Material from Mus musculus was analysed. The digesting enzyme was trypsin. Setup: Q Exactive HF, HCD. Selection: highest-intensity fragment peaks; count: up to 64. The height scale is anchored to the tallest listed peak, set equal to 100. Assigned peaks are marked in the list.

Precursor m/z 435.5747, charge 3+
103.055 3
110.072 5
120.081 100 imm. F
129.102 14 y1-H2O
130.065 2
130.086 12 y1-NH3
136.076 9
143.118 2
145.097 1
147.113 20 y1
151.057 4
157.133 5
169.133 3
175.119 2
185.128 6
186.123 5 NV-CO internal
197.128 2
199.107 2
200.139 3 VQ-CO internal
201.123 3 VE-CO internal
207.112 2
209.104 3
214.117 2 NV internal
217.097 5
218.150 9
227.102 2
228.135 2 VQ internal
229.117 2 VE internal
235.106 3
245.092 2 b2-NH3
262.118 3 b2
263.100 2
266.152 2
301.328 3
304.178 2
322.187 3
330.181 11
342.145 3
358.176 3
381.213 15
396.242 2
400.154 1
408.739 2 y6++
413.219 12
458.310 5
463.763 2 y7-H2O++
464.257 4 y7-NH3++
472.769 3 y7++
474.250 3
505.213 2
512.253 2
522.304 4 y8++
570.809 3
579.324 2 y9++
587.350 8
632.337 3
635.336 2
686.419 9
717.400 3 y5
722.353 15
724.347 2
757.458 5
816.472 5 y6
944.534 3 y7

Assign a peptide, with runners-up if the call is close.
FNVQVERWVK (near certain, 99%)

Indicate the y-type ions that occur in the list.
y1, y5, y6, y7, y8 and y9.

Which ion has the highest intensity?
For m/z 120.081, the assignment is imm. F: the immonium ion of phenylalanine.

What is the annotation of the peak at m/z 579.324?
m/z 579.324 represents y9++, namely the last 9 residues (NVQVERWVK), charge 2+.

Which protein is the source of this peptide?
Sodium/potassium/calcium exchanger 2 (Slc24a2, Q8BUN9), residues 283 to 292.